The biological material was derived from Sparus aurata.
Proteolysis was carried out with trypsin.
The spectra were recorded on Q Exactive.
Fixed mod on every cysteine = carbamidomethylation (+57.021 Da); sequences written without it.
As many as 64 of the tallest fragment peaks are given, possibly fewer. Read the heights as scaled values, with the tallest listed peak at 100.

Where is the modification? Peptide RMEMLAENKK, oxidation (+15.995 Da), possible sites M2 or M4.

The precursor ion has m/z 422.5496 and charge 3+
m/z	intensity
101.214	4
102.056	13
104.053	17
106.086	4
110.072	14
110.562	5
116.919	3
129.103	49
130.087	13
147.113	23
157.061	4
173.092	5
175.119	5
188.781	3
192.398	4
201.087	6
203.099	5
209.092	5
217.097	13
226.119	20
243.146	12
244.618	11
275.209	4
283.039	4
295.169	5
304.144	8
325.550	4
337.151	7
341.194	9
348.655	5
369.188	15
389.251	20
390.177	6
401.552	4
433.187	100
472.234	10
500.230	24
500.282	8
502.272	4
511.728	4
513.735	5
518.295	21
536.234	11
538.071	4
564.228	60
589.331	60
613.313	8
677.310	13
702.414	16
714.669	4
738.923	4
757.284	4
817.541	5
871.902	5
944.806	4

The modification is on M2: RM[+15.9949]EMLAENKK. The signal assigned to b3^2 at 217.097, b2 at 304.144 and b3 at 433.187 is compatible with M2 and not with M4.

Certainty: 99%
Annotation:
y1 +K	147.113
y2 +K	275.209
y3 +N	389.251
y4 +E	518.295
y5 +A	589.331
y5^2	295.169
y6 +L	702.414
b2 +RM[+15.9949]	304.144
b3 +E	433.187
b3^2	217.097
b4 +M	564.228
b5 +L	677.310
y1-18	129.103
y1-17	130.087
y4-18	500.282
b3-64	369.188
b4-64	500.230
b5-64	613.313
a4	536.234
internal AE-28	173.092
internal AE	201.087
internal NK	243.146
imm E	102.056
imm M	104.053